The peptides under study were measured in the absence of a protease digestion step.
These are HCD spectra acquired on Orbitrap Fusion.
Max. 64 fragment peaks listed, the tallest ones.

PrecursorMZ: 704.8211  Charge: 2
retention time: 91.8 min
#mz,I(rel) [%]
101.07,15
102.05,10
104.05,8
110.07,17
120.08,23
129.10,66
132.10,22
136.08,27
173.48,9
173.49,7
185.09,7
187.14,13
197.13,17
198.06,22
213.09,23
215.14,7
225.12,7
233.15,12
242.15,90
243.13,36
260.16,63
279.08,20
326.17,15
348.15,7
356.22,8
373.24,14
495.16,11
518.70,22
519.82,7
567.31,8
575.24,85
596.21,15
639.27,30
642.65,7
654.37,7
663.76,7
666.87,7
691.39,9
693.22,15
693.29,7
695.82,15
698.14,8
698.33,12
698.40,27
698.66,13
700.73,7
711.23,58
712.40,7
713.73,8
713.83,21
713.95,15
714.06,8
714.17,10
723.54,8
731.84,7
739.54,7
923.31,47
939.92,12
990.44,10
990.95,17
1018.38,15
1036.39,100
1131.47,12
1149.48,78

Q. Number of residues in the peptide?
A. 12 residues in total.

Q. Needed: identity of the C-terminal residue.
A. It is leucine or isoleucine (L/I).

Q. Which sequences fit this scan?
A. M[+15.9949]MTDTDPDLLQL (very likely, 90%); alternatively MM[+15.9949]TDTDPDLLQL (long shot, 10%)

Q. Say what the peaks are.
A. y1 132.10 | y2 260.16 | y3 373.24 | y6 698.40 | b2 279.08 | b4 495.16 | b5 596.21 | b6 711.23 | b8 923.31 | b9 1036.39 | b10 1149.48 | y2-H2O 242.15 | y2-NH3 243.13 | y3-NH3 356.22 | b6-H2O 693.22 | b9-H2O 1018.38 | b10-H2O 1131.47 | precursor-H2O^2 695.82 | internal DP-CO 185.09 | internal DP 213.09 | internal PDL 326.17 | internal PDLLQ 567.31 | imm(Q) 101.07 | imm(M) 104.05

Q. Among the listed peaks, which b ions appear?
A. b2, b4, b5, b6, b8, b9 and b10.

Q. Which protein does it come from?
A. Schlafen family member 11 (SLFN11, Q7Z7L1), residues 350 to 361.

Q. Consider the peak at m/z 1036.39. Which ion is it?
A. That's b9 at m/z 1036.39, in other words the first 9 residues (MMTDTDPDL), charge 1+.